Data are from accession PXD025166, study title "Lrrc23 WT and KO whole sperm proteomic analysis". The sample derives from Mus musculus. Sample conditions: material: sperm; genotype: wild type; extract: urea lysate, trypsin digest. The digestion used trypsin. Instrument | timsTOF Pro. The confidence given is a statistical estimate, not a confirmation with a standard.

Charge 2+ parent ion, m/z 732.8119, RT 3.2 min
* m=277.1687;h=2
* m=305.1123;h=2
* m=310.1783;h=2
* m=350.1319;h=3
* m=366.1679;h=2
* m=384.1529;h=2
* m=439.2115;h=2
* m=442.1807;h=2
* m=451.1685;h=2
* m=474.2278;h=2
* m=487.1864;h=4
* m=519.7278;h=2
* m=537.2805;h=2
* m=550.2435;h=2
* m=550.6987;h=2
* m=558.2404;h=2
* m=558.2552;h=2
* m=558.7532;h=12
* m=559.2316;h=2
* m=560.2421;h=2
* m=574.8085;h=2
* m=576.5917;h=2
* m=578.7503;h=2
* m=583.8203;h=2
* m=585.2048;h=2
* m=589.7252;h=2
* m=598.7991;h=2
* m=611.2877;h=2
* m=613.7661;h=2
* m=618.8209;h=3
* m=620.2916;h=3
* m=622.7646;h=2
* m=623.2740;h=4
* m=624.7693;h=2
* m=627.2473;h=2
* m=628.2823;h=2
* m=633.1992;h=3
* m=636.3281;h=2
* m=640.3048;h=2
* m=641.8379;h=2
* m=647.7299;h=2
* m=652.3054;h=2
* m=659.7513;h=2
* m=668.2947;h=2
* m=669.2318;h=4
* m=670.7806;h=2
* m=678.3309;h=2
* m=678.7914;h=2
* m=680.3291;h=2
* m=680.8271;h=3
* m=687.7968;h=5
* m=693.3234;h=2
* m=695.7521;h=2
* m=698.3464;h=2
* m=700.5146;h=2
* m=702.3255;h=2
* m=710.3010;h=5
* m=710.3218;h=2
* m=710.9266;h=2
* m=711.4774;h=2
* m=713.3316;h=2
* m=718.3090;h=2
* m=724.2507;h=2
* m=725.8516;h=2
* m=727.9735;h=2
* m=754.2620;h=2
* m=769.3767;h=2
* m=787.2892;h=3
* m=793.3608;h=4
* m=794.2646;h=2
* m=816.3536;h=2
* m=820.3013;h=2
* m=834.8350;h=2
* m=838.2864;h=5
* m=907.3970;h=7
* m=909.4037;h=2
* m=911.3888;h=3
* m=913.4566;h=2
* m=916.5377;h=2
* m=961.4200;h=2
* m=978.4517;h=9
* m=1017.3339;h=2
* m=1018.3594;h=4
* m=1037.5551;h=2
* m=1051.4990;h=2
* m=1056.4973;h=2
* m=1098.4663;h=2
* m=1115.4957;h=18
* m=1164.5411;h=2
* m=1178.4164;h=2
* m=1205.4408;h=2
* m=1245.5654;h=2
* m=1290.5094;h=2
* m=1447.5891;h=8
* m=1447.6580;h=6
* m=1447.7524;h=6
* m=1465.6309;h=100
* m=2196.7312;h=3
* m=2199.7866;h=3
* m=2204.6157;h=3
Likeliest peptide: [Carbamidomethyl]-YEHANDDDTSLK
Certainty: strong
Modifications: carbamidomethylation on the N-terminus
Theoretical neutral mass: 1463.6165 Da
Precursor error: -4.9 ppm
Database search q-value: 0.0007
Source protein: Pyridoxal-dependent decarboxylase domain-containing protein 1 (Pdxdc1, Q99K01)
Taxon: Mus musculus
Peak identities: 350.1319 b2 | 487.1864 b3 | 550.6987 b9-H2O 2+ | 558.2404 b4 | 558.2552 y10 2+ | 613.7661 y11-H2O 2+ | 622.7646 y11 2+ | 659.7513 b11 2+ | 678.3309 y6 | 787.2892 b6 | 793.3608 y7 | 907.3970 y8 | 961.4200 y9-NH3 | 978.4517 y9 | 1098.4663 y10-NH3 | 1115.4957 y10 | 1205.4408 b10